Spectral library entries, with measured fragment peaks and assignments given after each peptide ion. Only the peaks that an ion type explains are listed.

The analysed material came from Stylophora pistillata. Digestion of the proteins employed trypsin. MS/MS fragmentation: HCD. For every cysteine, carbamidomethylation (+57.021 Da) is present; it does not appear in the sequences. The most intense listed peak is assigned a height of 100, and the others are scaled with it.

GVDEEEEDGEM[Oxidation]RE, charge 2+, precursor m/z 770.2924
<129.102, 100> a2, <157.097, 44> b2, <217.081, 21> int(DE-CO)
<241.082, 17> int(EE-H2O), <245.076, 62> int(DE), <259.092, 21> int(EE)
<272.124, 40> b3, <304.163, 15> y2, <356.106, 13> int(DEE-H2O)
<374.119, 29> int(DEE), <383.156, 14> b4-H2O, <401.166, 16> b4
<451.195, 20> y3, <503.160, 11> int(DEEE), <512.199, 9> b5-H2O
<530.205, 8> b5, <573.263, 24> y5-CH4SO, <637.261, 69> y5
<688.288, 25> y6-CH4SO, <752.283, 74> y6, <817.331, 23> y7-CH4SO
<863.315, 14> y7-H2O, <881.328, 67> y7, <946.375, 33> y8-CH4SO
<992.355, 18> y8-H2O, <1010.372, 73> y8, <1075.419, 25> y9-CH4SO
<1121.404, 17> y9-H2O, <1139.415, 51> y9, <1268.451, 17> y10
<1319.488, 17> y11-CH4SO, <1383.484, 35> y11
Match probability: 99%

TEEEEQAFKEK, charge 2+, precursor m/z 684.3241
<129.102, 100> y1-H2O, <130.086, 16> y1-NH3, <147.113, 34> y1
<203.102, 38> a2, <231.097, 43> b2, <258.145, 11> y2-H2O
<276.156, 12> y2, <551.318, 11> y4, <560.268, 11> y9-H2O++
<569.277, 15> y9++, <622.353, 13> y5, <675.317, 17> precursor-H2O++
<879.458, 16> y7, <1008.504, 21> y8, <1137.546, 36> y9
Match probability: 90%